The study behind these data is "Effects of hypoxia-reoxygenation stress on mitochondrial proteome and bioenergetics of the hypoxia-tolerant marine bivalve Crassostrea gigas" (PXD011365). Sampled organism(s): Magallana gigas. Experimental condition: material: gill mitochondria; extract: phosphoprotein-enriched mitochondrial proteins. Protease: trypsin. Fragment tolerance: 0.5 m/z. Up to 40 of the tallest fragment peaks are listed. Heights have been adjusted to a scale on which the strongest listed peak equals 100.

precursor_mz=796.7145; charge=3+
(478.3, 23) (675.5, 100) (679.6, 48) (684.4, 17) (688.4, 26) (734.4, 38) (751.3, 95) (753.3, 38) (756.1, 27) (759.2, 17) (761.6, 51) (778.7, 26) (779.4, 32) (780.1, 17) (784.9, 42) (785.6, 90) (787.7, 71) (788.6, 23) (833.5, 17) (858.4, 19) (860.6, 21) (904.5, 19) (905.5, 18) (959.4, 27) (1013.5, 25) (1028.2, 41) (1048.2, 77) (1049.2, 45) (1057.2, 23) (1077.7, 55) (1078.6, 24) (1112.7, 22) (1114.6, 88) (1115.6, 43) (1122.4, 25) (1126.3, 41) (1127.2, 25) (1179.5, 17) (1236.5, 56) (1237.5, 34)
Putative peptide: HPVISQSEVFNHFLTC[Carbamidomethyl]TDEK (high)
Molecular formula: C105H158N28O34S | Monoisotopic mass: 2387.1216 Da | Intensity explained: 32% | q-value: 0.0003 | Neutral mass: 2387.122 Da
Peak annotations:
- 688.4: b12^2+
- 751.3: y19^3+
- 753.3: y6
- 756.1: y12^2+
- 959.4: b9-H2O
- 1013.5: y8
- 1028.2: y17^2+
- 1048.2: b18-H2O^2+
- 1057.2: b18^2+
- 1077.7: y18^2+
- 1112.7: b19-H2O^2+
- 1126.3: y19^2+